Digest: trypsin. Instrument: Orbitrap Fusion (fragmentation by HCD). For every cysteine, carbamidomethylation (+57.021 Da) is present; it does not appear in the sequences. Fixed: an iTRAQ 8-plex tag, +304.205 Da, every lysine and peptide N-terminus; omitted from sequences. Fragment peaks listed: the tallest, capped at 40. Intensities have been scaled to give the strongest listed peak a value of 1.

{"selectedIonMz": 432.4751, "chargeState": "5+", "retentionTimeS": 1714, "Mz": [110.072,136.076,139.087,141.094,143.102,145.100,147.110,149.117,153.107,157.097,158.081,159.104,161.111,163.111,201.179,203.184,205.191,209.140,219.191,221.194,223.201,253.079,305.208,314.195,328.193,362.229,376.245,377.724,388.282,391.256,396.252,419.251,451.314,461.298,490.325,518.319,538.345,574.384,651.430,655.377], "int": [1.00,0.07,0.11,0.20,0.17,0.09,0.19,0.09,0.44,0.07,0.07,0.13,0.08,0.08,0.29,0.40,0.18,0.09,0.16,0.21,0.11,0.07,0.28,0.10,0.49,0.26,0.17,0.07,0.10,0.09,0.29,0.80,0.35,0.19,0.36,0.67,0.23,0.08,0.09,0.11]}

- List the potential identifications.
  1. GGVHVKLAHLSK	0.99

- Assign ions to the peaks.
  {"imm. H": 110.072, "b2": 419.251, "b3": 518.319, "b4 2+": 328.193, "a3": 490.325, "y1": 451.314, "b6 3+": 396.252, "tag ion": 305.208, "b1": 362.229, "y2": 538.345, "b4": 655.377, "a2": 391.256, "y3": 651.430, "GV internal": 157.097, "b5 2+": 377.724}

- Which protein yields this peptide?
  Creatine kinase M-type (CKM, Q5XLD3), residues 293 to 304 (other genes whose proteins hold it: 1).

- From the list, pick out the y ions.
  y1, y2 and y3.

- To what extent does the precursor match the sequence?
  Using the theoretical m/z of 432.4776, one obtains an error of -5.7 ppm.

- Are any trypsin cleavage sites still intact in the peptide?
  The missed-cleavage count is 1, with no cut after K6.